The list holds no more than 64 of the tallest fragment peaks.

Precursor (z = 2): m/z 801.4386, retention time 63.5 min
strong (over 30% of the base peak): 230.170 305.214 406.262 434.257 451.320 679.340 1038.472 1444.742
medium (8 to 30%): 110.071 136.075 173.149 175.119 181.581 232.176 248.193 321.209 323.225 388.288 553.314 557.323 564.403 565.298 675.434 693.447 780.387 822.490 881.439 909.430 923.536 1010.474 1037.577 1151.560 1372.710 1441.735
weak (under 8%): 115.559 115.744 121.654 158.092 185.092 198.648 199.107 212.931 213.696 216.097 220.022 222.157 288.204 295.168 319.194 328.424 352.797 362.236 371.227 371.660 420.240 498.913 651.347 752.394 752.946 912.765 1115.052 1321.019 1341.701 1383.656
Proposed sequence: [+304.2071]-EMNTEELK[+304.2071]
Assignment confidence: 0.99
Monoisotopic mass: 1600.8628 Da
Mass error: -0.1 ppm
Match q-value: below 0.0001
Source protein: UDP-glucose:glycoprotein glucosyltransferase 1 (Uggt2, E9Q4X2)
Protein's organism: Mus musculus
Fragment annotation: b1 (434.257) | y1 (451.320) | cleaved tag (305.214) | b6 (1038.472) | a1 (406.262) | b3 (679.340) | b5 (909.430) | y2 (564.403) | b2 (565.298) | b4 (780.387) | y3 (693.447) | b7 (1151.560) | y6 (1037.577) | y5 (923.536) | a5 (881.439) | y4 (822.490) | a6 (1010.474) | y3-H2O (675.434) | a3 (651.347) | a4 (752.394) | int. NT (216.097)

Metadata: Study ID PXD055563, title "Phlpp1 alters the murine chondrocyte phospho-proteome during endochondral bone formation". Biological source: Mus musculus. Cleaved with trypsin. The measurements were made on Orbitrap Fusion Lumos.